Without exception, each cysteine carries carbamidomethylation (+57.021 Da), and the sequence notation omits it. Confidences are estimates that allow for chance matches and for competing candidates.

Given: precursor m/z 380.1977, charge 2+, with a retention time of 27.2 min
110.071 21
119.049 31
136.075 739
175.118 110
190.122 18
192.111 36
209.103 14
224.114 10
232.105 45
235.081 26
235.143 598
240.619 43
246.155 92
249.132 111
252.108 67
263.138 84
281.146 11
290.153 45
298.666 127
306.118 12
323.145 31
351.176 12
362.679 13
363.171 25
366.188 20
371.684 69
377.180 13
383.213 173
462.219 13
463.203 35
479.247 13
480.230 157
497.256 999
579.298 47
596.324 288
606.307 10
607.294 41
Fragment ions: 175.12 [y1]; 246.16 [y2]; 383.21 [y3]; 497.26 [y4]; 249.13 [y4++]; 596.32 [y5]; 298.67 [y5++]; 263.14 [b2]; 377.18 [b3]; 366.19 [y3-NH3]; 479.25 [y4-H2O]; 480.23 [y4-NH3]; 240.62 [y4-NH3++]; 579.30 [y5-NH3]; 290.15 [y5-NH3++]; 235.14 [a2]; 371.68 [precursor-NH3++]; 209.10 [int HA]; 224.11 [int NH-CO]; 252.11 [int NH]; 323.15 [int NHA]; 351.18 [int VNH]; 110.07 [H immonium]; 136.08 [Y immonium]
Peptide matches:
* YVNHAR	98%
PTMs: none; Chemical formula: C33H50N12O9; Calculated monoisotopic mass: 758.3824 Da; Matched intensity: 92%; Bonds covered: 5 of 5; Source protein: Snurportin-1 (SNUPN, O95149); Species: Homo sapiens; Measured neutral mass: 758.381 Da; Residues whose order the peaks leave open: none

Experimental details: Biological source: Homo sapiens. MS2 fragmentation method: HCD.